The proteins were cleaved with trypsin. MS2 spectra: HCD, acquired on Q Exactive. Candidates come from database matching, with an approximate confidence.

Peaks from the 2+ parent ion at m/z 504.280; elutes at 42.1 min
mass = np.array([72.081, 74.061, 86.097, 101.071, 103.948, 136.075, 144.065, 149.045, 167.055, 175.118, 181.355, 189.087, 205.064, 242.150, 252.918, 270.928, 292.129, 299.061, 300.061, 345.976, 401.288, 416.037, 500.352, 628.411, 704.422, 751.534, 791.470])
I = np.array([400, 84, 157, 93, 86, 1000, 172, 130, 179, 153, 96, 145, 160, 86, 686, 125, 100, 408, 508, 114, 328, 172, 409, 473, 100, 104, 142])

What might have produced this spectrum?
DTYQVLLR (near certain)

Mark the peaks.
72.081 = imm V; 74.061 = imm T; 86.097 = imm L/I; 101.071 = imm Q; 136.075 = imm Y; 175.118 = y1; 189.087 = a2; 292.129 = int(YQ); 401.288 = y3; 500.352 = y4; 628.411 = y5; 791.470 = y6

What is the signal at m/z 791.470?
m/z: 791.470 | Ion: y6 | Description: the last 6 residues (YQVLLR), charge 1+

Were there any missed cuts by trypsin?
Count: 0.

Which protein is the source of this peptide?
Nucleolar GTP-binding protein 2 (NOG2, P53742), residues 102 to 109.

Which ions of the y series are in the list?
y1, y3, y4, y5 and y6.